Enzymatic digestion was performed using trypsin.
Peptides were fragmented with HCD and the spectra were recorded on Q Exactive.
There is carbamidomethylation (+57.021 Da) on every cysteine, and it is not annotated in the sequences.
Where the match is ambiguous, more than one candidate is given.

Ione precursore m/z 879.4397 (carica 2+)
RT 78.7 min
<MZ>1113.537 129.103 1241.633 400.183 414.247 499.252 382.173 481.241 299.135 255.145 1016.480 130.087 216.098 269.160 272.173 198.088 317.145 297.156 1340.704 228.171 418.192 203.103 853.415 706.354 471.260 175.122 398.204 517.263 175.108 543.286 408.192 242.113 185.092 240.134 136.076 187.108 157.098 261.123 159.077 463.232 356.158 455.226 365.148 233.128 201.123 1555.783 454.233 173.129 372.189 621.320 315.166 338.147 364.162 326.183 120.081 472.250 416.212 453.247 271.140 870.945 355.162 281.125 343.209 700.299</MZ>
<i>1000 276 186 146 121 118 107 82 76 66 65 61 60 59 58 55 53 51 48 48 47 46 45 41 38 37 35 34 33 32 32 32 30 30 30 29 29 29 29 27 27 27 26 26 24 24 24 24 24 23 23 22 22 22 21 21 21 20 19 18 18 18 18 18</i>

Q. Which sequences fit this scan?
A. {"TTGGTVKPYFYEAAPR": "probable"}

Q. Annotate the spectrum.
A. 120.081: imm. F, 136.076: imm. Y, 159.077: internal TG, 173.129: internal TV-28, 175.108: a2, 175.122: y1, 185.092: b2-18, 198.088: internal TGG-18, 201.123: internal TV, 203.103: b2, 216.098: internal TGG, 228.171: internal VK, 233.128: internal PY-28, 240.134: internal AAP, 242.113: b3-18, 255.145: y2-17, 261.123: internal PY, 272.173: y2, 299.135: b4-18, 315.166: internal GGTV, 317.145: b4, 326.183: y3-17, 343.209: y3, 400.183: b5-18, 408.192: internal PYF, 414.247: y4, 418.192: b5, 453.247: b9^2+, 499.252: b6-18, 517.263: b6, 543.286: y5, 621.320: y10^2+, 700.299: internal PYFYE, 706.354: y6, 853.415: y7, 870.945: parent-17^2+, 1016.480: y8, 1113.537: y9, 1241.633: y10, 1340.704: y11, 1555.783: y14